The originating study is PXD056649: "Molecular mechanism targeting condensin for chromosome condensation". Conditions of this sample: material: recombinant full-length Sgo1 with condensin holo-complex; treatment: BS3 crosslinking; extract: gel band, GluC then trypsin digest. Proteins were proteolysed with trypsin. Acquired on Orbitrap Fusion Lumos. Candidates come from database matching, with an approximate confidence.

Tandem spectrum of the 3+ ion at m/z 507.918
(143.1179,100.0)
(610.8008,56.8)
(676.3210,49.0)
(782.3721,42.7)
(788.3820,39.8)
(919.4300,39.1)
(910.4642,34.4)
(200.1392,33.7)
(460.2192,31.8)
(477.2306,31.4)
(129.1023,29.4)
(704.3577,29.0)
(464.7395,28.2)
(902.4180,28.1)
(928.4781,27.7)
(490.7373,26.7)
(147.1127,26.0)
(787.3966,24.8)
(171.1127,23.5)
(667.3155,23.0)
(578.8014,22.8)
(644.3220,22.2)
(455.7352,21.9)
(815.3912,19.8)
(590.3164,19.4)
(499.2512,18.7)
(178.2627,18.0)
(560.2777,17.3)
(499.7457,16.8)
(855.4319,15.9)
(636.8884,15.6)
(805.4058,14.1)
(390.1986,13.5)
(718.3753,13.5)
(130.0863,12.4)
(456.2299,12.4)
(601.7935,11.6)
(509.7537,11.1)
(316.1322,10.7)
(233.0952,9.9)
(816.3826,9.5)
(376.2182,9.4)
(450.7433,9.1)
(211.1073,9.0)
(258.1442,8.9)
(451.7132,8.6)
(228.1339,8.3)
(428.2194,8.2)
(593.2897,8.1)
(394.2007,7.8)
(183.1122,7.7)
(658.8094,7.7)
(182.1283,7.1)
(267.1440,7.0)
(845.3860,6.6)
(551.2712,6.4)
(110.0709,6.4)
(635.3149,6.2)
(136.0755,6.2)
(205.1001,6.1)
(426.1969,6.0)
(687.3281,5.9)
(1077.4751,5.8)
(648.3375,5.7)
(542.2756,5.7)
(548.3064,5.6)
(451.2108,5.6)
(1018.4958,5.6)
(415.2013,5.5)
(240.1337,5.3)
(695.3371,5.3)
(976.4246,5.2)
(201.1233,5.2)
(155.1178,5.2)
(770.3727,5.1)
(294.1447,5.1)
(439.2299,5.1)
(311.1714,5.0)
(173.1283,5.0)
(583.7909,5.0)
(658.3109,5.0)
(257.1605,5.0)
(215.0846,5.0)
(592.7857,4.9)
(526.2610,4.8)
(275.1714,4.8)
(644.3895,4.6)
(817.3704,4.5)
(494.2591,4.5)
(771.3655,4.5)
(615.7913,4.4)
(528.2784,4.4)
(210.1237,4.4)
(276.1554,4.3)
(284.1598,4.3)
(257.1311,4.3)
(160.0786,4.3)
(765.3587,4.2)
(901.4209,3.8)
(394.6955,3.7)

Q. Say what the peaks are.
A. 143.1179 a2, 610.8008 y11²⁺, 676.3210 y12²⁺, 782.3721 y7, 919.4300 y8, 460.2192 y8²⁺, 129.1023 y1-H2O, 147.1127 y1, 171.1127 b2, 667.3155 y12-H2O²⁺, 578.8014 y11-CH4SO²⁺, 644.3220 y12-CH4SO²⁺, 560.2777 y10²⁺, 855.4319 y8-CH4SO, 718.3753 y7-CH4SO, 130.0863 y1-NH3, 601.7935 y11-H2O²⁺, 509.7537 y9²⁺, 376.2182 y3, 258.1442 y2-NH3, 428.2194 y8-CH4SO²⁺, 551.2712 y10-H2O²⁺, 110.0709 immonium H, 548.3064 y5, 451.2108 y8-H2O²⁺, 1018.4958 y9, 695.3371 y6, 439.2299 int TTVH, 257.1605 y2-H2O, 275.1714 y2, 528.2784 y10-CH4SO²⁺, 901.4209 y8-H2O

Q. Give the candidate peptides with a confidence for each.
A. GLMTTVHSM(ox)TATQK
ID confidence: 99%

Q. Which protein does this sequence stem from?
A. Glyceraldehyde-3-phosphate dehydrogenase 1 (TDH1, P00360), residues 171 to 184; number of other genes with the same peptide: 1.

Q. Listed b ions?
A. b2.

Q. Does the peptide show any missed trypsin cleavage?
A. Zero.